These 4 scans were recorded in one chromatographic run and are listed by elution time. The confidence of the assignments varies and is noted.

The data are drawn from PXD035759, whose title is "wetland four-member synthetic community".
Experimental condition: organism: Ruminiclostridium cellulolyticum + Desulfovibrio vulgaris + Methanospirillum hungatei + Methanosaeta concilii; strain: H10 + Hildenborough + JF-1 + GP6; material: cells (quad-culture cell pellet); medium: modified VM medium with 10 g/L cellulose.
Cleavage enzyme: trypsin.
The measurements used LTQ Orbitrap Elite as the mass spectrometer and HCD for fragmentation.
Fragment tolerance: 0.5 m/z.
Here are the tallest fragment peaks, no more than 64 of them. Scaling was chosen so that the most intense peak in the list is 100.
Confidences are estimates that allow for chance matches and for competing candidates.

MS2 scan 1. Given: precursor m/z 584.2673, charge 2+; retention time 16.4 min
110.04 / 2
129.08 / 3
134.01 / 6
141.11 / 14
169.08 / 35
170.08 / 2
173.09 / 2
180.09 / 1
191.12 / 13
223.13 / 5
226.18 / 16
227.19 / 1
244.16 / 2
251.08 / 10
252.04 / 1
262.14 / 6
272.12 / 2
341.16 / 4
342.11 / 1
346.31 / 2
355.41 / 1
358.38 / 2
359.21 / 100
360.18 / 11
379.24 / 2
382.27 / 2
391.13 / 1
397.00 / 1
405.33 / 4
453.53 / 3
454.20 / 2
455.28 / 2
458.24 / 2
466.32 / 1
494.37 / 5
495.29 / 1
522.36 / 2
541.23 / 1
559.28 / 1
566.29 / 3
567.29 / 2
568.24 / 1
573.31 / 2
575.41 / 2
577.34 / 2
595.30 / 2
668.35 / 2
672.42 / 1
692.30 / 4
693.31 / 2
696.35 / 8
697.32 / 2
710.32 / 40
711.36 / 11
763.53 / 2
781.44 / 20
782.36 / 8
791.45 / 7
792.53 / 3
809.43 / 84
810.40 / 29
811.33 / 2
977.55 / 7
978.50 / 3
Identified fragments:
| m/z | ion |
|---|---|
| 359.21 | y4 |
| 809.43 | b8 |
| 710.32 | b7 |
| 810.40 | b8 13C |
| 781.44 | a8 |
| 191.12 | y2 |
| 360.18 | y4 13C |
| 711.36 | b7 13C |
| 251.08 | b2 |
| 791.45 | b8-H2O |
| 977.55 | b10 |
| 134.01 | y1 |
| 262.14 | y3 |
| 223.13 | a2 |
| 494.37 | b5 |
| 341.16 | y4-H2O |
| 692.30 | b7-H2O |
| 978.50 | b10 13C |
| 792.53 | b8-H2O 13C |
| 458.24 | y5 |
| 379.24 | b4 |
| 595.30 | b6 |
| 693.31 | b7-H2O 13C |
| 495.29 | b5 13C |
Likeliest peptide: HIGADTDVPAGD (prob. 99%)
Source protein: Glutamate dehydrogenase (Ccel_2430, B8I5M4)
Position in protein: 154-165
Taxon: Ruminiclostridium cellulolyticum
Observed mass: 1166.520 Da

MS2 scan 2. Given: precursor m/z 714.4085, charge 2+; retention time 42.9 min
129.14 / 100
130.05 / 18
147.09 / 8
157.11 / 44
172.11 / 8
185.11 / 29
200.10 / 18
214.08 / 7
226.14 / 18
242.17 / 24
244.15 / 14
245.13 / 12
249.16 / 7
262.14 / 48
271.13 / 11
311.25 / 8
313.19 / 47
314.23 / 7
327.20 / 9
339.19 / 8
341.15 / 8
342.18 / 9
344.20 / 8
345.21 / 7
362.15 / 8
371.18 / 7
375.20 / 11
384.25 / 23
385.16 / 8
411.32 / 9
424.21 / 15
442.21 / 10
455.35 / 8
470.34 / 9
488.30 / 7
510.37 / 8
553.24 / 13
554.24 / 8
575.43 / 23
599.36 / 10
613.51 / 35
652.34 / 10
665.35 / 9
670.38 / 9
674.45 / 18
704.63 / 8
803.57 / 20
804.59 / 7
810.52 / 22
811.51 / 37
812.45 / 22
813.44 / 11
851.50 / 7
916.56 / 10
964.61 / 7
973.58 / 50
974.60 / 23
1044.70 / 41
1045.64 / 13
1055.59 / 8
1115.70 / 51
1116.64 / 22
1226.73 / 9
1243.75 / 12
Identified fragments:
| m/z | ion |
|---|---|
| 1115.70 | y11 |
| 973.58 | y9 |
| 262.14 | y2 |
| 313.19 | b3 |
| 157.11 | a2 |
| 1044.70 | y10 |
| 613.51 | y12-H2O^2 |
| 185.11 | b2 |
| 384.25 | b4 |
| 575.43 | y5 |
| 974.60 | y9 13C |
| 1116.64 | y11 13C |
| 803.57 | y7 |
| 674.45 | y6 |
| 244.15 | y2-H2O |
| 1045.64 | y10 13C |
| 1243.75 | y12 |
| 375.20 | y3 |
| 916.56 | y8 |
| 1226.73 | y12-NH3 |
| 470.34 | y4-H2O |
| 455.35 | b5 |
| 385.16 | b4 13C |
| 488.30 | y4 |
| 804.59 | y7 13C |
Likeliest peptide: ALQAAGLEVSLIKD (prob. 99%)
Source protein: Small ribosomal subunit protein uS11 (rpsK, B8I806)
Position in protein: 104-117
Taxon: Ruminiclostridium cellulolyticum
Observed mass: 1426.802 Da

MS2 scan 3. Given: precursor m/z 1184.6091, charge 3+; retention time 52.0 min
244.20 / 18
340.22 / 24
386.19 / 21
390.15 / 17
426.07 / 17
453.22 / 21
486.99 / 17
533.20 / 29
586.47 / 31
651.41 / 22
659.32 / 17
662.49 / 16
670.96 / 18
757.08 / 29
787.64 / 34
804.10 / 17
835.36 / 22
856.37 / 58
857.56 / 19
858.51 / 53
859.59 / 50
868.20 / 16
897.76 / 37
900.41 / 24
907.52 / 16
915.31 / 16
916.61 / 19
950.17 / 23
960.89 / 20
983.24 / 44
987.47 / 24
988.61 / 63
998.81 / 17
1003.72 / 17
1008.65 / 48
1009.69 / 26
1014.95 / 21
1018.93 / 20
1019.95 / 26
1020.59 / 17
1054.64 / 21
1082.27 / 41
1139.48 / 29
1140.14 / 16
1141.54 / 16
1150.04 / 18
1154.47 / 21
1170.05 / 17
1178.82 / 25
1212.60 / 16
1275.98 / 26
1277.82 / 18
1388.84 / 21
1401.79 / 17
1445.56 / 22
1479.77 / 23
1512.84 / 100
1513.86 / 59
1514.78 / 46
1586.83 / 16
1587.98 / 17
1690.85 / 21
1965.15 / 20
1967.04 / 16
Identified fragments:
| m/z | ion |
|---|---|
| 1512.84 | y16 |
| 1513.86 | y16 13C |
| 856.37 | b8 |
| 858.51 | y10 |
| 983.24 | y20^2 |
| 1082.27 | y22^2 |
| 787.64 | y9 |
| 586.47 | y13^2 |
| 533.20 | b5 |
| 757.08 | y16^2 |
| 1139.48 | y23^2 |
| 1019.95 | b19^2 |
| 987.47 | y11 |
| 1388.84 | b13 |
| 1965.15 | y20 |
| 857.56 | b8 13C |
| 1003.72 | b9 |
| 659.32 | y7 |
| 390.15 | y4 |
| 1587.98 | b15 13C |
| 1586.83 | b15 |
Likeliest peptide: SMAKDPIIFAQAN[Deamidated]PTPEILPEDALEAGAAVVGTGR with an M+1 precursor (prob. 80%) / SMAKDPIIFAQ[Deamidated]ANPTPEILPEDALEAGAAVVGTGR with an M+1 precursor (prob. 10%)
Source protein: Malic protein NAD-binding (Ccel_0138, B8I4H2)
Position in protein: 274-308
Taxon: Ruminiclostridium cellulolyticum
Observed mass: 3550.805 Da (M+1 peak)

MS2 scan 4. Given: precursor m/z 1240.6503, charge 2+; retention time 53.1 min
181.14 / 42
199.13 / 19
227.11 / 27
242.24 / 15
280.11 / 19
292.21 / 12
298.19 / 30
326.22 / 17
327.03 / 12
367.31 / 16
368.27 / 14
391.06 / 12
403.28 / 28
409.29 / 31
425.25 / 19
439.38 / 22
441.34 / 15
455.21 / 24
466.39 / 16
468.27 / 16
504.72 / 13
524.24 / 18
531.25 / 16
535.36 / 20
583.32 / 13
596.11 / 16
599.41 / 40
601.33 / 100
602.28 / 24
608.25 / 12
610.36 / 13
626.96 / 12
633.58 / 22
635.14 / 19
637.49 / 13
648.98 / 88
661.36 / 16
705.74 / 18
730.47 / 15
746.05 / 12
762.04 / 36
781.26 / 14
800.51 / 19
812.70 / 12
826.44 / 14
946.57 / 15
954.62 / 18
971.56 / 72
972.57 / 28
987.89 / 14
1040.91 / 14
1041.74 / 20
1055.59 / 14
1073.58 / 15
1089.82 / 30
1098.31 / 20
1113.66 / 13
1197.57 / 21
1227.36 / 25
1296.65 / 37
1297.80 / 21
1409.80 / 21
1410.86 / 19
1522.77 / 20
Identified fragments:
| m/z | ion |
|---|---|
| 601.33 | y6 |
| 971.56 | b10 |
| 1296.65 | b13 |
| 403.28 | y4 |
| 972.57 | b10 13C |
| 602.28 | y6 13C |
| 1409.80 | b14 |
| 1197.57 | b12 |
| 1297.80 | b13 13C |
| 1522.77 | b15 |
| 800.51 | b8 |
| 1410.86 | b14 13C |
| 954.62 | b10-NH3 |
| 242.24 | a3 |
| 730.47 | y7 |
| 441.34 | a5 |
| 583.32 | y6-H2O |
Likeliest peptide: VGLAQALM[Oxidation]GNPEVLILDEPTVGLD (prob. 90%)
Source protein: ABC transporter related (Ccel_0295, B8I5A2)
Position in protein: 141-164
Taxon: Ruminiclostridium cellulolyticum
Observed mass: 2479.286 Da